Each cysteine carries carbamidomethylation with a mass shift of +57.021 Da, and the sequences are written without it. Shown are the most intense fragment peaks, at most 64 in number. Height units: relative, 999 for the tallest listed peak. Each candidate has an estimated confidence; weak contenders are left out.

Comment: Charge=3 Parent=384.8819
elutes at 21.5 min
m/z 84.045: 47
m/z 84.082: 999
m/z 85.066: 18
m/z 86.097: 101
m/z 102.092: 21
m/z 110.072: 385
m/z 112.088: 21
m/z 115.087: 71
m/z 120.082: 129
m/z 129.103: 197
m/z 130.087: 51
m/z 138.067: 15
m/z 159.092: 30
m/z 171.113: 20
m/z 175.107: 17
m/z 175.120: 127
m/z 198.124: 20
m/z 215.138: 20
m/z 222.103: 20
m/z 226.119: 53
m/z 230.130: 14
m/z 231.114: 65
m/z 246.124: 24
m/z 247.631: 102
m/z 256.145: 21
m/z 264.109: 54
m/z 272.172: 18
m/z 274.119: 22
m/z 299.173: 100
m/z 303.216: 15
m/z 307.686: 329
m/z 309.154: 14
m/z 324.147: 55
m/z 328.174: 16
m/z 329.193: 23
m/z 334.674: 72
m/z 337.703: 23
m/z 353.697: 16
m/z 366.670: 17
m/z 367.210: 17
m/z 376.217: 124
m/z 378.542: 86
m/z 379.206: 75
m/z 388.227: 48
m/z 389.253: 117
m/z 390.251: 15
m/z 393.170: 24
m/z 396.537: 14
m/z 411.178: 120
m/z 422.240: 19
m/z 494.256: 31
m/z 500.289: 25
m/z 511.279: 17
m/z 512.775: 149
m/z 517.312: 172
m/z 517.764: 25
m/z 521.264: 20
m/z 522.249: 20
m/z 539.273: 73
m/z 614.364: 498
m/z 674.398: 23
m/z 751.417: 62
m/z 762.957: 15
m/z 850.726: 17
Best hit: KSWHPQTLR
Confidence: secure, 99%
Modifications: none; Chemical formula: C52H81N17O13; Protein match: Pre-mRNA-splicing factor CWC25 homolog (CWC25, Q9NXE8); Protein positions: 10-18; Organism: Homo sapiens; Neutral mass: 1151.624 Da
Marked peaks: imm Q-17 (84.045), imm K-17 (84.082), imm L/I (86.097), imm H (110.072), imm R-17 (112.088), imm W (159.092), y1 (175.120), b2-18 (198.124), int. TL (215.138), int. PQ (226.119), int. SW-28 (246.124), int. SW (274.119), y5-17^2+ (299.173), y5^2+ (307.686), int. WH (324.147), y6-18^2+ (367.210), y6^2+ (376.217), prec-17^3+ (379.206), y3 (389.253), int. SWH-18 (393.170), int. SWH (411.178), y4-17 (500.289), a4 (511.279), y8^2+ (512.775), y4 (517.312), b4-18 (521.264), b4-17 (522.249), b4 (539.273), y5 (614.364), y6 (751.417)

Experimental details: Species of origin: Homo sapiens. Sample conditions: treatment: SP1 motif DNA; method: label-free; reduction/alkylation: TCEP and MMTS. Digestion of the proteins employed trypsin. How were the ions fragmented? By HCD.